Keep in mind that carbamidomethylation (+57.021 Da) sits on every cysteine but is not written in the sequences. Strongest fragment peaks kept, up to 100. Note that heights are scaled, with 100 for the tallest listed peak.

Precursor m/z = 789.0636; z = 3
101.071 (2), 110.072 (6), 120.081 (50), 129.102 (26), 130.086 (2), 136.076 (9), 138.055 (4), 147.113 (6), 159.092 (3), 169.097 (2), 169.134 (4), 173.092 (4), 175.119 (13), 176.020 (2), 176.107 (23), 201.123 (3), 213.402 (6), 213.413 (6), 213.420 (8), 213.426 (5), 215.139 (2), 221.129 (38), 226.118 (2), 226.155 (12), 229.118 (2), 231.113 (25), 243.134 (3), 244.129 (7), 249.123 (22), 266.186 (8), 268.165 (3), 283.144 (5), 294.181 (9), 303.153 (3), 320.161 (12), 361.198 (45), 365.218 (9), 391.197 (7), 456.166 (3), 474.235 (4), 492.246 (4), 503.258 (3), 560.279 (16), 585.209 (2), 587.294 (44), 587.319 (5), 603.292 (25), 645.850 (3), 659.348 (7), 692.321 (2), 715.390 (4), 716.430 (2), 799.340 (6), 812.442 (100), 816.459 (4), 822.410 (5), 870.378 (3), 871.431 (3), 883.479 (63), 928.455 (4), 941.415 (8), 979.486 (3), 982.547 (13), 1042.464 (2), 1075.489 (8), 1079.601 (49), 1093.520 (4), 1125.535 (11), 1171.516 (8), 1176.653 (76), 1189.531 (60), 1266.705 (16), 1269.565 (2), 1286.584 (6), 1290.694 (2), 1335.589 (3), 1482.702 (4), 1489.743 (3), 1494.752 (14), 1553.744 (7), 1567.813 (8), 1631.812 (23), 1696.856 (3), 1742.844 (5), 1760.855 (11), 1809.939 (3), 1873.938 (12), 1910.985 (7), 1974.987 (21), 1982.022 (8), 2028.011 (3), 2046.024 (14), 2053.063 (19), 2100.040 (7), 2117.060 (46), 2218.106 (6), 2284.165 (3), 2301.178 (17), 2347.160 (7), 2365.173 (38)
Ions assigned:
110.072 Imm-H
120.081 Imm-F
159.092 Imm-W
169.097 AP internal
173.092 TA internal
175.119 y1
215.139 TL internal
221.129 a2
226.118 TAA-H2O internal
226.155 PK internal
231.113 b2-H2O
243.134 LE internal
244.129 TAA internal
249.123 b2
268.165 PVA internal
294.181 PPV internal
320.161 b3
361.198 y2
365.218 PPVA internal
391.197 b4
456.166 HGM[Oxidation]N internal
474.235 b5-H2O
492.246 b5
587.294 y4
587.319 b6-H2O
645.850 y11²⁺
692.321 b13²⁺
715.390 y5
812.442 y6
871.431 b8
883.479 y7
928.455 b9
979.486 y17-NH3²⁺
982.547 y8
1075.489 b10
1079.601 y9
1125.535 b11-CH4SO
1171.516 b11-H2O
1176.653 y10
1189.531 b11
1269.565 b12-NH3
1286.584 b12
1290.694 y11
1482.702 b14
1489.743 b15-CH4SO
1494.752 y13
1553.744 b15
1567.813 y14-CH4SO
1631.812 y14
1696.856 y15-CH4SO
1742.844 y15-H2O
1760.855 y15
1809.939 y16-CH4SO
1873.938 y16
1910.985 y17-CH4SO
1974.987 y17
1982.022 y18-CH4SO
2028.011 y18-H2O
2046.024 y18
2053.063 y19-CH4SO
2100.040 y19-NH3
2117.060 y19
2218.106 y20
2365.173 parent
Sequence: FTAATLEHGM[Oxidation]NPPVAPKPEWR
Confidence: near certain, 99%
Also possible: none close
Calculated mass: 2364.1685 Da; Share of listed intensity explained: 80%; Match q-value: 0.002; Observed mass: 2364.169 Da; Residues whose order the peaks leave open: P18-E19

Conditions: The sample material stems from Nicotiana benthamiana. Proteins were proteolysed with trypsin. Note that fragments of known charge are reported as if singly charged.